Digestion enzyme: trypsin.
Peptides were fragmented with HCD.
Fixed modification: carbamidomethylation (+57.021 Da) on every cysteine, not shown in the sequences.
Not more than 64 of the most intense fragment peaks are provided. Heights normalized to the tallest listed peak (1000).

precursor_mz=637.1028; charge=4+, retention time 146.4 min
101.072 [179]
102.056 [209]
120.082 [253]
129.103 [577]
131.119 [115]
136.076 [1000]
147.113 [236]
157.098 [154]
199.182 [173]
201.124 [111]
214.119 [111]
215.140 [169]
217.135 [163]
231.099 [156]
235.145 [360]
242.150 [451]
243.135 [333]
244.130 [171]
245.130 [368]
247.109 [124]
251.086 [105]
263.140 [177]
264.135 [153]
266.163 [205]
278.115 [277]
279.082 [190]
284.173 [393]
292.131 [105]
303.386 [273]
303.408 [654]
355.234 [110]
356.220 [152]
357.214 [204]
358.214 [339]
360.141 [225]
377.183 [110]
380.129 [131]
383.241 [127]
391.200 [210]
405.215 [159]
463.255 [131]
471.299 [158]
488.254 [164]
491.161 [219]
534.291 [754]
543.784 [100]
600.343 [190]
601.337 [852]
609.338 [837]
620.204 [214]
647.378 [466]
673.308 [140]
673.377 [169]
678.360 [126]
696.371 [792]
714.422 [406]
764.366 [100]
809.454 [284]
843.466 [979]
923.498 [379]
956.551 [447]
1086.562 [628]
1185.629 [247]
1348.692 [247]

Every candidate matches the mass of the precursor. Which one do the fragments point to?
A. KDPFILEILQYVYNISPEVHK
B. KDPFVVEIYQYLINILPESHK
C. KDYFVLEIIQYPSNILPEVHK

Answer: A
Matched fragment ions of the b and y series: 17 for A, 4 for B and 5 for C.

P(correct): 99%
Annotated peaks:
147.11 y1
284.17 y2
383.24 y3
609.34 y5
696.37 y6
809.45 y7
923.50 y8
1086.56 y9
543.78 y9^2
1185.63 y10
1348.69 y11
244.13 b2
488.25 b4
601.34 b5
714.42 b6
843.47 b7
956.55 b8
129.10 y1-H2O
266.16 y2-H2O
678.36 y6-H2O
201.12 int(IS)
215.14 int(LE-CO)
217.14 int(PF-CO)
235.15 int(YV-CO)
242.15 int(LQ)
243.14 int(LE)
245.13 int(PF)
263.14 int(YV)
264.14 int(QY-CO)
278.12 int(YN)
292.13 int(QY)
355.23 int(ILQ)
356.22 int(ILE)
358.21 int(PFI)
377.18 int(VYN)
391.20 int(QYV)
405.22 int(LQY)
471.30 int(PFIL)
600.34 int(PFILE)
101.07 imm(Q)
102.06 imm(E)
120.08 imm(F)
136.08 imm(Y)